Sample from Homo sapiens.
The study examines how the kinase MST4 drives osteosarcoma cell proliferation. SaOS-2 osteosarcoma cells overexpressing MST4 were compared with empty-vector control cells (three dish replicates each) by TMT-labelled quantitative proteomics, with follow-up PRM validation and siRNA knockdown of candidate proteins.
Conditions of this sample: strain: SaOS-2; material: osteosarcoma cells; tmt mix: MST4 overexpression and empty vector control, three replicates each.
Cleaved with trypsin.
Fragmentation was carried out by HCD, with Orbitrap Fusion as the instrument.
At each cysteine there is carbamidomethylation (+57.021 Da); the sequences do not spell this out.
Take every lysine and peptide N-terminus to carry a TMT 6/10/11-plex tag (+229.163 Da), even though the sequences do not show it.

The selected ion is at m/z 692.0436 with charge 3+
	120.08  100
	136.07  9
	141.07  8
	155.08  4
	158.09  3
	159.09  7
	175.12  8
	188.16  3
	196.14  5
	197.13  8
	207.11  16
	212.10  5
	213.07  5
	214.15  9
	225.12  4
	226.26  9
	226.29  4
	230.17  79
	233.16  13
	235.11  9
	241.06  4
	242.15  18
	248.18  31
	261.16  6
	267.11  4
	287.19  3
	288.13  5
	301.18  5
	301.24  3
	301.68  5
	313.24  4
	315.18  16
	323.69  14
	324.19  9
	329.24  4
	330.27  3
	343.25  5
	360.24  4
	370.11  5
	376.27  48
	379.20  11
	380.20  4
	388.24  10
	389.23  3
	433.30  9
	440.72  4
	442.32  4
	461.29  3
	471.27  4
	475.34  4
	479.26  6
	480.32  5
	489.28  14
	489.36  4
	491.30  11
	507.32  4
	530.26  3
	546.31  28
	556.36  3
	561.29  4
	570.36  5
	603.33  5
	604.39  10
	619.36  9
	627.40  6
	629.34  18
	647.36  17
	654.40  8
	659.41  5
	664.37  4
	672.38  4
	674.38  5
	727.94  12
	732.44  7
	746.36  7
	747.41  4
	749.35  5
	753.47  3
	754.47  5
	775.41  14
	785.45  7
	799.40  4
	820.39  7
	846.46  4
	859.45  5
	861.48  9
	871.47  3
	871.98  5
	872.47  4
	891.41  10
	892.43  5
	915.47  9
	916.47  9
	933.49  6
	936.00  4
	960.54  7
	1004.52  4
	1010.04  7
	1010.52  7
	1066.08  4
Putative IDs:
  CMLDAALATLNTHGK, probability 90%
Mods: only the fixed ones | Chemical formula: C83[13C]8H154N22[15N]2O26S2 | Backbone bonds with an ion: 8 of 14 | From protein: Stalled ribosome sensor GCN1 (GCN1, Q92616) | Position in protein: 1275-1289 | Species: Homo sapiens | Measured neutral mass: 2073.109 Da | Order not shown by the fragments: C1-D4, A8-L10, N11-T12
Peak identities: y1 +K at 376.27; y2 +G at 433.30; y3 +H at 570.36; y5 +NT at 785.45; b4 at 749.35; b5 +A at 820.39; b6 +A at 891.41; b7 +L at 1004.52; y10-NH3(2+) at 619.36; tag ion at 230.17